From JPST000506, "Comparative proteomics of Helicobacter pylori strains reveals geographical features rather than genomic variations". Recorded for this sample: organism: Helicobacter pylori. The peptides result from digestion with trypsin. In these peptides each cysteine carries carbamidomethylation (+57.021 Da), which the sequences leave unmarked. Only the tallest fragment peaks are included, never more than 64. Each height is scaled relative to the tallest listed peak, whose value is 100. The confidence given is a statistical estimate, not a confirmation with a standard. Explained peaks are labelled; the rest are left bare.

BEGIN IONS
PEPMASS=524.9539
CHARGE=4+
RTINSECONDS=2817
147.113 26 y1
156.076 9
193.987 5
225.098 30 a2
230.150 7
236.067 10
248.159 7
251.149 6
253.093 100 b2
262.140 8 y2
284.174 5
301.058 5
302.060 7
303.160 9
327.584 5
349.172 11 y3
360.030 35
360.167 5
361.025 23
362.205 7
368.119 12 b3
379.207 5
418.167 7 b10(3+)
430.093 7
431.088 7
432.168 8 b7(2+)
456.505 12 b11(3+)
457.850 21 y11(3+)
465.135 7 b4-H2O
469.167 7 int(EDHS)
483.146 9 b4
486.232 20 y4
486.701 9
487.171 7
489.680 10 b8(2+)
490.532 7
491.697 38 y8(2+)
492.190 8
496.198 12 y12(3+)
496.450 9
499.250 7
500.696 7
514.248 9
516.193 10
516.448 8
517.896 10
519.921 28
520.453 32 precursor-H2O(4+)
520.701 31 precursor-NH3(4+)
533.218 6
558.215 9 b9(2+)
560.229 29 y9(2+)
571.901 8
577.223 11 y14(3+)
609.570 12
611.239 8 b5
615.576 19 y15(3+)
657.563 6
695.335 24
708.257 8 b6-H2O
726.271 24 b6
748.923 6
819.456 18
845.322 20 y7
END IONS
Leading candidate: DHDDKDHDHHDEDHSDK
Assignment confidence: 0.99
Other possibilities: none in contention
Mods: none
Elemental formula: C82H113N29O37
Calculated monoisotopic mass: 2095.7852 Da
Matched intensity: 59%
Order taken from the database: D1-H2, E12-D13